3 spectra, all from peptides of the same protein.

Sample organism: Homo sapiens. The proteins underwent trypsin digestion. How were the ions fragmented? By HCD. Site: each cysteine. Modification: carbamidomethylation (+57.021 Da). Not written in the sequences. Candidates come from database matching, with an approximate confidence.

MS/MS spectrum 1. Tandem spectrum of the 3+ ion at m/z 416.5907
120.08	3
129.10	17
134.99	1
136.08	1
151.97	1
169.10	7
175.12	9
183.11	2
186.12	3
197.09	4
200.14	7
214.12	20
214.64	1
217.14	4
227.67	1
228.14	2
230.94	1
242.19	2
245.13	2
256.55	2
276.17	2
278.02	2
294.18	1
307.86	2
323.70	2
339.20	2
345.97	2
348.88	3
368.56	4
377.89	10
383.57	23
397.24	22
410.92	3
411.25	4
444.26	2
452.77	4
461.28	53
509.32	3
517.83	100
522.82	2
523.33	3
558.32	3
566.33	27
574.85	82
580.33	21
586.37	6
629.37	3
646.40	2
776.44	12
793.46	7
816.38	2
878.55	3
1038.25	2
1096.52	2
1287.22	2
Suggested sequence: VNLKFLTRTR - secure, 99%
Identified fragments: 120.08 [immonium F], 175.12 [y1], 186.12 [a2], 197.09 [b2-17], 200.14 [int(NL-28)], 214.12 [b2], 228.14 [int(NL)], 242.19 [int(LK)], 276.17 [y2], 307.86 [y7^3+], 323.70 [y5^2+], 383.57 [y9^3+], 397.24 [y6^2+], 410.92 [precursor-17^3+], 411.25 [precursor-17^3+ iso1], 452.77 [y7-17^2+], 461.28 [y7^2+], 517.83 [y8^2+], 566.33 [y9-17^2+], 574.85 [y9^2+], 629.37 [y5-17], 646.40 [y5], 776.44 [y6-17], 793.46 [y6]

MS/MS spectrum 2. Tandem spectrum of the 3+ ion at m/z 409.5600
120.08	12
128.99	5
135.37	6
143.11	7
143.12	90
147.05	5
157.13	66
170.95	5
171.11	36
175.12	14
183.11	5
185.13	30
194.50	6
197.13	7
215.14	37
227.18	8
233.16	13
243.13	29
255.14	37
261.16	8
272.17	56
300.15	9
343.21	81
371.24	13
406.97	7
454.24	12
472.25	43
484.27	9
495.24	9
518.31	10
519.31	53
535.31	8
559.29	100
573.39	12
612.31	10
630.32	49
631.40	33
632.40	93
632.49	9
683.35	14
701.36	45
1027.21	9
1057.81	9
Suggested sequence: GLELLAASEAPR - probable, 90%
Identified fragments: 143.12 [a2], 157.13 [int(LA-28)], 171.11 [b2], 175.12 [y1], 185.13 [int(LA)], 215.14 [int(LE-28)], 227.18 [int(LL)], 243.13 [int(LE)], 255.14 [y2-17], 272.17 [y2], 300.15 [b3], 343.21 [y3], 454.24 [y4-18], 472.25 [y4], 559.29 [y5], 612.31 [y6-18], 630.32 [y6], 683.35 [y7-18], 701.36 [y7]

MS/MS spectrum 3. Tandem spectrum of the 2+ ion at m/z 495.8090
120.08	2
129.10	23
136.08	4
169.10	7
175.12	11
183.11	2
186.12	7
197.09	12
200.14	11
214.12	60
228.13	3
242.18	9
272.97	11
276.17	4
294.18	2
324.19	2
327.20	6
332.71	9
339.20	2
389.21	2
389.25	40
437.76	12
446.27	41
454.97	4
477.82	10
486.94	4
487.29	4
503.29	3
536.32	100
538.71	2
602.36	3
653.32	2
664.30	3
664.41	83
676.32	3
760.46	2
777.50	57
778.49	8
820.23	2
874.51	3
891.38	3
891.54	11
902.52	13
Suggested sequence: VNLKFLTR - secure, 99%
Identified fragments: 120.08 [immonium F], 175.12 [y1], 186.12 [a2], 197.09 [b2-17], 200.14 [int(NL-28)], 214.12 [b2], 228.13 [int(NL)], 242.18 [int(LK)], 276.17 [y2], 324.19 [y5-17^2+], 327.20 [b3], 332.71 [y5^2+], 389.25 [y3], 437.76 [y7-17^2+], 446.27 [y7^2+], 487.29 [precursor-17^2+], 536.32 [y4], 602.36 [b5], 664.41 [y5], 760.46 [y6-17], 777.50 [y6], 874.51 [y7-17], 891.54 [y7]

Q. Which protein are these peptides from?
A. Active regulator of SIRT1 (RPS19BP1, Q86WX3).

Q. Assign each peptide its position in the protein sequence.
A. GLELLAASEAPR (9-20), VNLKFLTR (74-81), VNLKFLTRTR (74-83).

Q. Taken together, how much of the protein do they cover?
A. The sequence coverage is 22 of 136 residues, equal to 16%.